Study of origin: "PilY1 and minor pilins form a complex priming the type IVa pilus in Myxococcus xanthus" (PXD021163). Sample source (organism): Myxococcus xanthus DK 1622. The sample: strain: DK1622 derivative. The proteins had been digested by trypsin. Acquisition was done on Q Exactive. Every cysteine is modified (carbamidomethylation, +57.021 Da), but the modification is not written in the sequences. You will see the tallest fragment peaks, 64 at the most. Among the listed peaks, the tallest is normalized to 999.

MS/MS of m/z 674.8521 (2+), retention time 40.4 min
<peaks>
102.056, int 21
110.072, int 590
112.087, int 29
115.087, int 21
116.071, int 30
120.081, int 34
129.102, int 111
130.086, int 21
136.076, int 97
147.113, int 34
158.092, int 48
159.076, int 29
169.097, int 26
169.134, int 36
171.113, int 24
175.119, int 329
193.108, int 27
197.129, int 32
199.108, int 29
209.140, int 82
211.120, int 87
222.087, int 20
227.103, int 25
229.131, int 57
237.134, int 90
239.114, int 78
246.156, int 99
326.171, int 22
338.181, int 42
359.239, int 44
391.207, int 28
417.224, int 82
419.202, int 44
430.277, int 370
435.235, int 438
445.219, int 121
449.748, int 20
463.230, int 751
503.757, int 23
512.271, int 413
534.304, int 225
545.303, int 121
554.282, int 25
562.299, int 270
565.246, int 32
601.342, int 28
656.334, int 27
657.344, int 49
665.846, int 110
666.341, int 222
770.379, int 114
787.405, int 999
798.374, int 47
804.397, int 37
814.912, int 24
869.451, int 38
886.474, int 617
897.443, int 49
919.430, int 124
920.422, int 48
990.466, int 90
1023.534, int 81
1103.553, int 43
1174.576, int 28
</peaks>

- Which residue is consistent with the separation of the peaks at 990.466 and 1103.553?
  The residue mass of leucine or isoleucine (L/I) is 113.084, which matches the gap of 113.087.

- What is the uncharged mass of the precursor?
  Evaluating 2 × (m/z − 1.00728) gives 1347.690 Da.

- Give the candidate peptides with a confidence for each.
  {"[Gln->pyro-Glu]-QLTHVNQDALAR": "very strong, 99%"}

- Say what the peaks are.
  110.072 = immonium H, 112.087 = immonium R-NH3, 158.092 = y1-NH3, 175.119 = y1, 197.129 = a2, 209.140 = int(HV-CO), 211.120 = int(TH-CO), 229.131 = y2-NH3, 237.134 = int(HV), 239.114 = int(TH), 246.156 = y2, 326.171 = b3, 338.181 = int(THV), 359.239 = y3, 430.277 = y4, 435.235 = a4, 445.219 = b4-H2O, 463.230 = b4, 503.757 = y9-NH3(2+), 512.271 = y9(2+), 534.304 = a5, 545.303 = y5, 554.282 = y10-NH3(2+), 562.299 = b5, 656.334 = y6-NH3, 665.846 = precursor-H2O(2+), 666.341 = precursor-NH3(2+), 770.379 = y7-NH3, 787.405 = y7, 804.397 = b7, 869.451 = y8-NH3, 886.474 = y8, 919.430 = b8, 990.466 = b9, 1023.534 = y9, 1103.553 = b10, 1174.576 = b11

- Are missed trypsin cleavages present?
  Count: 0.

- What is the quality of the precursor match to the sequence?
  The computed m/z is 674.8520; the error is therefore +0.1 ppm.